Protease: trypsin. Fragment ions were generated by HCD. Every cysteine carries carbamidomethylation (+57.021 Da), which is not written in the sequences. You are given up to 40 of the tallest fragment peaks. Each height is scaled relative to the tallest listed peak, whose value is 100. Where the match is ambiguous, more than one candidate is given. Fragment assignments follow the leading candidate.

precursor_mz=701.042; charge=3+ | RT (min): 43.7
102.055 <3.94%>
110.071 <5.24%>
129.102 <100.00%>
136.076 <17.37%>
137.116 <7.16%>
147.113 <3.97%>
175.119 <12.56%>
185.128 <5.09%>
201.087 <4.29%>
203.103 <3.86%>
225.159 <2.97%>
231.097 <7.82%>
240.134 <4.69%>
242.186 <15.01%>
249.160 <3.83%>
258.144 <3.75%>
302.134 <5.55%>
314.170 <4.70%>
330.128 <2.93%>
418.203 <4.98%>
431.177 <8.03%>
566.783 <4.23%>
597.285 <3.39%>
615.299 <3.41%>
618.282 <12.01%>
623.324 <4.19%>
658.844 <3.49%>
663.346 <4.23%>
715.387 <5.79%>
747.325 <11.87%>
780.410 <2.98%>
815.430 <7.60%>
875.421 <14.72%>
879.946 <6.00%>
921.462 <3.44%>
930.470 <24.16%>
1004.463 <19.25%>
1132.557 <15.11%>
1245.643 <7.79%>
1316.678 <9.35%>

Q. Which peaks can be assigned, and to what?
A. 175.119 is y1 | 418.203 is y3 | 618.282 is y5 | 747.325 is y6 | 875.421 is y7 | 1004.463 is y8 | 1132.557 is y9 | 566.783 is y9^2 | 1245.643 is y10 | 623.324 is y10^2 | 1316.678 is y11 | 658.844 is y11^2 | 715.387 is y12^2 | 815.430 is y14^2 | 879.946 is y15^2 | 930.470 is y16^2 | 663.346 is y17^3 | 242.186 is b2 | 921.462 is y16-H2O^2 | 225.159 is b2-NH3 | 185.128 is int(IA) | 201.087 is int(EA) | 203.103 is int(TE-CO) | 231.097 is int(TE) | 240.134 is int(KE-H2O) | 258.144 is int(KE) | 302.134 is int(TEA) | 314.170 is int(AEI) | 330.128 is int(EAE) | 431.177 is int(TEAE) | 102.055 is imm. E

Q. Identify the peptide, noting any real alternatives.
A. LKTEAEIALKEKEAENER - near certain, 99%